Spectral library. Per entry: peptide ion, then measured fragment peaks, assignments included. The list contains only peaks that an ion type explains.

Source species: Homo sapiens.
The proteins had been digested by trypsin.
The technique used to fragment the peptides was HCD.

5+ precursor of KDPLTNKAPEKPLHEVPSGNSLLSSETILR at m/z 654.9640
173.129 44 int(SL-CO)
175.120 224 y1
183.150 81 int(PL-CO)
185.093 65 int(PS)
201.125 53 int(SL)
211.145 53 int(PL)
226.120 262 b2-H2O
227.104 103 b2-NH3
244.130 209 b2
271.177 63 y2-NH3
288.204 125 y2
326.174 50 int(DPL)
350.704 59 y6-H2O^2
356.158 178 int(PSGN)
401.289 134 y3
426.240 68 b8-NH3^2
434.750 58 b8^2
443.191 127 int(PSGNS)
477.248 59 int(PLHE)
502.337 540 y4
554.333 96 int(PLTNK)
576.318 107 int(PLHEV)
613.375 61 y5-H2O
625.371 118 int(PLTNKA)
631.381 285 y5
652.334 46 b6-NH3
669.360 58 b6
700.403 65 y6-H2O
702.399 59 int(PEKPLH)
718.412 510 y6
728.402 44 y14-H2O^2
747.397 102 b21^3
769.425 134 y21^3
777.939 140 y15-H2O^2
787.434 139 y7-H2O
797.457 80 b7
805.445 999 y7
850.480 84 b8-H2O
868.493 77 b8
899.501 226 b16^2
918.530 505 y8
ID confidence: 0.99

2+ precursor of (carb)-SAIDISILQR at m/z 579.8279
131.045 19 b1
157.108 11 y1-H2O
157.134 60 int(AI-CO)
158.092 17 y1-NH3
175.119 182 y1
184.072 404 b2-H2O
185.128 35 int(AI)
201.124 66 int(IS)
202.083 90 b2
229.118 90 int(ID)
242.150 42 int(LQ)
286.152 69 y2-NH3
287.172 90 a3
296.197 14 int(ISI-H2O)
298.139 43 int(DIS-H2O)
300.156 120 int(AID)
303.177 72 y2
314.208 17 int(ISI)
315.167 148 b3
316.150 50 int(DIS)
342.203 15 int(IDI)
399.235 67 y3-NH3
416.262 131 y3
429.235 25 int(IDIS)
430.193 111 b4
529.346 120 y4
543.277 23 b5
612.300 22 b6-H2O
616.378 661 y5
711.448 20 y6-H2O
725.382 17 b7-H2O
729.462 384 y6
826.478 17 y7-H2O
827.461 35 y7-NH3
844.489 999 y7
939.565 17 y8-H2O
957.573 152 y8
1028.610 55 y9
ID confidence: 0.99

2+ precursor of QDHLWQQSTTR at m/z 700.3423
101.072 34 a1
110.072 338 H immonium
175.120 202 y1
223.156 92 int(HL-CO)
226.082 152 b2-H2O
244.093 28 b2
251.151 183 int(HL)
253.094 58 int(DH)
276.166 61 y2
363.142 272 b3-H2O
364.125 501 b3-NH3
377.215 76 y3
381.152 324 b3
464.248 154 y4
466.242 33 a4
476.225 109 b4-H2O
477.212 213 b4-NH3
494.235 104 b4
575.279 28 y5-NH3
578.799 444 y9^2
592.307 196 y5
636.315 26 y10^2
663.290 75 b5-NH3
680.314 75 b5
691.335 795 precursor-H2O^2
691.832 954 precursor-NH3^2
703.334 73 y6-NH3
720.364 517 y6
791.347 69 b6-NH3
889.418 66 y7-NH3
906.445 999 y7
919.399 28 b7-NH3
1019.529 404 y8
1156.595 113 y9
ID confidence: 0.99

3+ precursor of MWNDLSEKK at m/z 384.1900
84.045 120 E-H2O immonium
84.082 560 K-NH3 immonium
86.097 814 L/I immonium
87.056 71 N immonium
88.040 124 D immonium
104.054 999 M immonium
129.103 809 y1-H2O
130.087 175 y1-NH3
147.113 260 y1
159.092 682 W immonium
201.124 74 int(LS)
230.078 94 int(ND)
275.208 247 y2
290.133 345 a2
302.688 86 y5^2
318.128 156 b2
351.202 117 y6-H2O^2
416.158 88 int(WND)
417.221 79 y7^2
432.169 73 b3
491.284 460 y4
501.751 195 y8-NH3^2
510.264 81 y8^2
604.365 124 y5
719.403 143 y6
833.442 141 y7
ID confidence: 0.99

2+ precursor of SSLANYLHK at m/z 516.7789
84.082 210 K-NH3 immonium
86.097 999 L/I immonium
110.072 465 H immonium
129.103 215 y1-H2O
130.087 80 y1-NH3
136.076 78 Y immonium
147.077 207 a2
147.113 131 y1
157.061 30 b2-H2O
157.134 60 int(LA-CO)
173.129 102 int(SL-CO)
175.072 163 b2
185.129 39 int(LA)
201.124 47 int(SL)
266.162 87 y2-H2O
270.145 192 b3-H2O
284.172 194 y2
288.157 71 b3
349.152 28 int(ANY)
397.257 55 y3
429.745 110 y7^2
473.262 37 y8^2
528.260 29 int(NYLH)
657.342 30 y5-NH3
674.363 146 y5
745.400 290 y6
858.485 95 y7
ID confidence: 0.99